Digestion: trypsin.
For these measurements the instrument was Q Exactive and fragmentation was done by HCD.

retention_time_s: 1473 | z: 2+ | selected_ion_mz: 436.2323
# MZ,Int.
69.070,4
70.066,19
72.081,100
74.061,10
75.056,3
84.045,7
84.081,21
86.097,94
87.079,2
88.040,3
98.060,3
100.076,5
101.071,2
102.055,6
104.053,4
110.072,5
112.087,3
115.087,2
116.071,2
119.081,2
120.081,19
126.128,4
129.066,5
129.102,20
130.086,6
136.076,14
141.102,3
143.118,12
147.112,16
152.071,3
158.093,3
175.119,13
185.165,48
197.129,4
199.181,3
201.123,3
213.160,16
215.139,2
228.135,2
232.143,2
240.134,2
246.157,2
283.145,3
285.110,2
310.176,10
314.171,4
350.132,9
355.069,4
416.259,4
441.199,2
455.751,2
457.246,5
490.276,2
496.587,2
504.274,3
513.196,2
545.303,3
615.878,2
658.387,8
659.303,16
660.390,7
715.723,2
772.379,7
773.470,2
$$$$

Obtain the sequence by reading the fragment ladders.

A neutral mass of 870.450 Da follows from the precursor at m/z 436.2323 with charge 2+.

Beginning at water plus a proton (19.018), read the y ions from the C-terminus:
y1 147.112: +128.094 = K
y2 310.176: +163.064 = Y
y3 457.246: +147.070 = F
y5 659.303: +202.057 = perhaps D + S (order unknown)
y6 772.379: +113.076 = L/I
From the last y ion to the intact peptide (MH+): 99.08 = V

These singly charged ions give only part of the sequence: VL<gap 202.057>FYK. I and L are not distinguished.

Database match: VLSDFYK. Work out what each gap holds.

SD accounts for the 202.057 gap (calc. 202.059).
The whole peptide comes to 870.449 Da, against 870.450 measured.

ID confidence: probable, 95%
Ions assigned: 147.112 [y1 +K], 310.176 [y2 +Y], 457.246 [y3 +F], 659.303 [y5 +SD], 772.379 [y6 +L], 213.160 [b2 +VL], 129.102 [y1-H2O], 130.086 [y1-NH3], 185.165 [a2], 201.123 [internal LS], 350.132 [internal SDF], 513.196 [internal SDFY], 72.081 [V immonium], 84.081 [K-NH3 immonium], 86.097 [L/I immonium], 88.040 [D immonium], 120.081 [F immonium], 136.076 [Y immonium]